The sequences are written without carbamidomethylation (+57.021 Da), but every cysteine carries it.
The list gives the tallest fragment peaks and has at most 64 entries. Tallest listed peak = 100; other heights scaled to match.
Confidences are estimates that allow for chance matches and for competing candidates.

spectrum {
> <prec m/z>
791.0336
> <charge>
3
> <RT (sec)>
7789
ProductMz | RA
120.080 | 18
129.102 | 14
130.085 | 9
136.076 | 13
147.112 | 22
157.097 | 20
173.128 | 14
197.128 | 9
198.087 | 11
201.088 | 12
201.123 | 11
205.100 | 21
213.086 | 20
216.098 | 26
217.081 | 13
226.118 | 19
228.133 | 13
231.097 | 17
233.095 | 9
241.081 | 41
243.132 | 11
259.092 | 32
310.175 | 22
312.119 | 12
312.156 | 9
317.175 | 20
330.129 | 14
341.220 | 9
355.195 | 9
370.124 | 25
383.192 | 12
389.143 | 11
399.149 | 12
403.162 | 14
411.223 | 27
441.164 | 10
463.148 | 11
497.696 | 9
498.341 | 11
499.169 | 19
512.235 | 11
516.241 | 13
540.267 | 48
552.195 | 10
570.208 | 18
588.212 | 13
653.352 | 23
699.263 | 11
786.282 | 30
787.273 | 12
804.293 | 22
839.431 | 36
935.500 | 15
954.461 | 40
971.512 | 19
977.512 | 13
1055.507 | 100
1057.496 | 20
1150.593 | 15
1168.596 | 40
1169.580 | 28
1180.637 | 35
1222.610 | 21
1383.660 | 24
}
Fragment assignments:
129.102	y1-H2O+
130.085	y1-NH3+
136.076	Y immonium
147.112	y1+
173.128	int(SI-CO)
198.087	int(SQ-H2O)
201.088	int(EA)
201.123	int(SI)
216.098	int(SQ)
217.081	int(ES)
231.097	a2+
241.081	b2-H2O+
243.132	int(IE)
259.092	b2+
310.175	y2+
312.119	int(EEA-H2O)
330.129	int(EEA)
370.124	b3-H2O+
403.162	int(TDW)
411.223	y3+
499.169	b4-H2O+
540.267	y4+
570.208	b5-H2O+
588.212	b5+
653.352	y5+
786.282	b7-H2O+
804.293	b7+
839.431	y6+
954.461	y7+
1055.507	y8+
1150.593	y9-H2O+
1168.596	y9+
1383.660	y11+
Matches:
1) EEEEAESIASQLTDWIETYK [0.99]
Modifications: none
Molecular formula: C103H155N23O41
Calculated monoisotopic mass: 2370.0751 Da
Matched intensity: 63%
Bonds covered: 13 of 19
Neutral mass: 2370.079 Da
Residues the ladder does not order: E3-A5, E6-S7, I8-A9, S10-Q11

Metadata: Derived from Staphylococcus aureus. Protease for the digest: trypsin. These spectra were measured on Orbitrap Fusion Lumos.